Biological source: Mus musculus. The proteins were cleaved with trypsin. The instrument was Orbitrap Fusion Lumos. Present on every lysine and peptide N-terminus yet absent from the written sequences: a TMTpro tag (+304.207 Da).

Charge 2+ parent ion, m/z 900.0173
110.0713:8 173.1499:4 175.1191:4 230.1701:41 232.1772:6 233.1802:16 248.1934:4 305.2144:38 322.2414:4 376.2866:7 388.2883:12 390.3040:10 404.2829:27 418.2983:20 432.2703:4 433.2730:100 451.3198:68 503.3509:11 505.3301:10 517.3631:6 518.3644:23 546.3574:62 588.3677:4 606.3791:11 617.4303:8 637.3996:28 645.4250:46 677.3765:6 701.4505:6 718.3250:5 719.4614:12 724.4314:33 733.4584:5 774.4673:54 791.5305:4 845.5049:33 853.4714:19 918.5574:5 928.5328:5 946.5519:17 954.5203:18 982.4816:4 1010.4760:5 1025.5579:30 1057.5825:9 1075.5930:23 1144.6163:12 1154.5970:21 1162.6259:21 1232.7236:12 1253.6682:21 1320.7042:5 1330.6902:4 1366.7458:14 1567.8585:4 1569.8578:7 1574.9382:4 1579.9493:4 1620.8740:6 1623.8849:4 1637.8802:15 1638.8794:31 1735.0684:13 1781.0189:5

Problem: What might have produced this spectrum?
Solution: QIVEATESWK
Chance of being right: 99%

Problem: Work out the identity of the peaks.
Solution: 305.21 (cleaved tag), 433.27 (b1), 451.32 (y1), 518.36 (a2), 546.36 (b2), 617.43 (a3), 637.40 (y2), 645.43 (b3), 724.43 (y3), 774.47 (b4), 845.50 (b5), 853.47 (y4), 918.56 (a6), 928.53 (b6-H2O), 946.55 (b6), 954.52 (y5), 1025.56 (y6), 1057.58 (b7-H2O), 1075.59 (b7), 1144.62 (b8-H2O), 1154.60 (y7), 1162.63 (b8), 1253.67 (y8), 1330.69 (b9-H2O), 1366.75 (y9)

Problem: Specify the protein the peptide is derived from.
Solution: Intercellular adhesion molecule 2 (Icam2, P35330), residues 34 to 43.